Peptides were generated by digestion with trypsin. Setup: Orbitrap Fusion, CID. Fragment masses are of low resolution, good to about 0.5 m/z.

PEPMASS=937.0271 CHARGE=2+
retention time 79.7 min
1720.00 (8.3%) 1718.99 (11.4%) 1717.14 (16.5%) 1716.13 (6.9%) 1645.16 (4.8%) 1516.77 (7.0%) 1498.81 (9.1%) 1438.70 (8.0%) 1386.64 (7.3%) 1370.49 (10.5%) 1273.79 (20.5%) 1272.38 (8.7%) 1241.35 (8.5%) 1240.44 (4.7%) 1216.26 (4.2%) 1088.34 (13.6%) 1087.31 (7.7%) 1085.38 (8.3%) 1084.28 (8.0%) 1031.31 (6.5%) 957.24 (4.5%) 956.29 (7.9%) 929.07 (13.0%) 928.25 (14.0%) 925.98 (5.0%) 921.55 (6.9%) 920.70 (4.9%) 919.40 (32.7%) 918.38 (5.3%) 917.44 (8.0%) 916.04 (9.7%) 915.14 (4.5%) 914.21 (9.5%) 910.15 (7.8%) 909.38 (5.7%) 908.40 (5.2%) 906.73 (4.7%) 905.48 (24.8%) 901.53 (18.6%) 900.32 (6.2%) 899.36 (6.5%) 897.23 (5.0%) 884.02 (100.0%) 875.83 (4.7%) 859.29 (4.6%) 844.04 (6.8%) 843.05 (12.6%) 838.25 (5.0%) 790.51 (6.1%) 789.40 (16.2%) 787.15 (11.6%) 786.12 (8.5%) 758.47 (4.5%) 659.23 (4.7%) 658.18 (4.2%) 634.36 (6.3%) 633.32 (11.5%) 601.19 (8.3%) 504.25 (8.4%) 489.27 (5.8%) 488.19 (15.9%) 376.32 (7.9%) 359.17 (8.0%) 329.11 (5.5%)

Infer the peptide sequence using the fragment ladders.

Taking the precursor at m/z 937.0271 with its charge of 2+, we get a neutral mass of 1872.040 Da.

y series read C-terminus first; origin at water plus a proton (19.018):
y1 376.32: +357.30 = K(+229.16)
y2 504.25: +127.93 = Q
y3 633.32: +129.07 = E
y(n) 789.40: +156.08 = maybe R, or G + V; order not shown
y(n) 917.44: +128.04 = Q
MH+ - last y ion: 955.61 = an open gap

Stepping through the b ions from the N-terminus, beginning from a proton (1.007):
b1 359.17: +358.16 = E with the terminal +229.16
b2 488.19: +129.02 = E
b3 601.19: +113.00 = L/I
b4 658.18: +56.99 = G

Across the two ladders, b 658.18 to the complement of y 917.44: 298.43 = an open gap

What the steps support is [TMT6plex]-EELG[298.43 Da]Q[156.08 Da]EQK[TMT6plex]; they leave the rest open. L stands for leucine or isoleucine, which have the same mass.

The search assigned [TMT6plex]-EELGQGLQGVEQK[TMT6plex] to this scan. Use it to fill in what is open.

The gap of 298.43 is QGL, calculated 298.164.
The gap of 156.08 is GV, calculated 156.090.
The peptide's calculated mass is 1872.036 Da.

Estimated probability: 0.99
Peak assignments:
mz,ion
359.17,b1
376.32,y1
488.19,b2
489.27,b2 isotope
504.25,y2
601.19,b3
633.32,y3
634.36,y3 isotope
658.18,b4
789.40,y5
790.51,y5 isotope
899.36,y6-H2O
917.44,y6
918.38,y6 isotope
928.25,prec-H2O^2+